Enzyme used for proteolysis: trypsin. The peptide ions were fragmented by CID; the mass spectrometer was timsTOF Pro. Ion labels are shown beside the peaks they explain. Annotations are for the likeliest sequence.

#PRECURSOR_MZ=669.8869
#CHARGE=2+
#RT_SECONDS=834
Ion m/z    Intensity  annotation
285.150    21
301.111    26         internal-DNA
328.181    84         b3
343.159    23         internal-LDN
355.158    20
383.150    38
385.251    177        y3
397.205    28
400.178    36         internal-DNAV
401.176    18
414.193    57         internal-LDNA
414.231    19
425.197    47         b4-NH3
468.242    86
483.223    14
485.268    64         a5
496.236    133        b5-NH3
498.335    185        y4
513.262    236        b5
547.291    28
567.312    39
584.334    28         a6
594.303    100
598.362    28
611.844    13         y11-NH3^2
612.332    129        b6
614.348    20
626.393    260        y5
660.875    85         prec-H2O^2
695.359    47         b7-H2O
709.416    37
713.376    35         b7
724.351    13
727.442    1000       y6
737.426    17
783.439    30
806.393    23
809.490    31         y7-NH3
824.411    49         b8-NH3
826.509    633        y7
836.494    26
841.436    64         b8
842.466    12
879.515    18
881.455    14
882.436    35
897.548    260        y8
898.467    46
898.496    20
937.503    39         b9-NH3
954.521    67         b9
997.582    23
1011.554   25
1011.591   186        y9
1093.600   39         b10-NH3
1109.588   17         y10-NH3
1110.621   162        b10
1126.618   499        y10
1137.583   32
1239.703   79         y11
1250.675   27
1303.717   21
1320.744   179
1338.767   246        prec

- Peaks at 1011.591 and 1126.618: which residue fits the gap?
  The two peaks differ by 115.027; this matches aspartate (D), residue mass 115.027.

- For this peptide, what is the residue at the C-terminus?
  Leucine or isoleucine, symbol L/I.

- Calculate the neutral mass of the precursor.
  The expression (m/z − 1.00728) × 2 evaluates to 1337.759 Da.

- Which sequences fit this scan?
  VLDNAVTQIRPL
Match confidence: secure
Alternatives: n/a

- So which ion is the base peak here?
  The ion observed at m/z 727.442 is y6. It represents the last 6 residues (TQIRPL), charge 1+.

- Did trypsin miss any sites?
  No site was missed.